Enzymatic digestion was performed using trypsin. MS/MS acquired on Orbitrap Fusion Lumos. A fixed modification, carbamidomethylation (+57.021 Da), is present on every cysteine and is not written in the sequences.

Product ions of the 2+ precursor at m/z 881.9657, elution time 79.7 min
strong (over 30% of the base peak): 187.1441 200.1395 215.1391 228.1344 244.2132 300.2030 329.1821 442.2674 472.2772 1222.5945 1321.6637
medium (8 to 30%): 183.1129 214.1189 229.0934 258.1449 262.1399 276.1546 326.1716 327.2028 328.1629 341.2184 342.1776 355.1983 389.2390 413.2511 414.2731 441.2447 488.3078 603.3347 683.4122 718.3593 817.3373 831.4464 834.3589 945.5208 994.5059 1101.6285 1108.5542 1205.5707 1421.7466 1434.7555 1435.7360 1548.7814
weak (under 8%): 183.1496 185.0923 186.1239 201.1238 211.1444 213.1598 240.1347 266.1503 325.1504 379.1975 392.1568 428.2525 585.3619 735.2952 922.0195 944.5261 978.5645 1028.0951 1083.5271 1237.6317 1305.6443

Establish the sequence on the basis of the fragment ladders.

The precursor has m/z 881.9657 and charge 2+, which gives a neutral mass of 1761.917 Da.

The y series goes from the C-terminus, and its starting value is water plus a proton (19.018):
y2 276.1546: +257.1368 = a gap consistent with E + K, or R + T
y3 389.2390: +113.0844 = L/I
y4 488.3078: +99.0688 = V
y5 603.3347: +115.0269 = D
y6 718.3593: +115.0246 = D
y7 831.4464: +113.0871 = L/I
y8 994.5059: +163.0595 = Y
y9 1108.5542: +114.0483 = N
y10 1222.5945: +114.0403 = N
y11 1321.6637: +99.0692 = V
y12 1434.7555: +113.0918 = L/I
y13 1548.7814: +114.0259 = N
MH+ - last y ion: 214.14 = a gap consistent with L/I + T

b ions: N-terminus first, starting mass one proton (1.007):
b2 215.1391: +214.1318 = a gap consistent with L/I + T
b3 329.1821: +114.0430 = N
b4 442.2674: +113.0853 = L/I

So far the sequence reads (214.1318 Da)NLVNNYLDDVL(257.1368 Da), with masses in place of the unread parts. L is written for L/I.

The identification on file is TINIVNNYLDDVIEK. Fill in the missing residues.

The gap of 214.1318 is TI, calculated 214.132.
The gap of 257.1368 is EK, calculated 257.138.
The peptide's calculated mass is 1761.915 Da.

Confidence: confident
What each peak is:
186.12: int. VN-28
187.14: a2
200.14: int. IN-28
213.16: int. IV
214.12: int. VN
215.14: b2
228.13: int. IN
229.09: int. NN
258.14: y2-18
276.15: y2
327.20: int. NIV
328.16: int. VNN
329.18: b3
341.22: int. INI
389.24: y3
392.16: int. NNY
414.27: a4
441.24: int. NIVN
442.27: b4
488.31: y4
603.33: y5
718.36: y6
831.45: y7
994.51: y8
1108.55: y9
1205.57: y10-17
1222.59: y10
1321.66: y11
1434.76: y12
1548.78: y13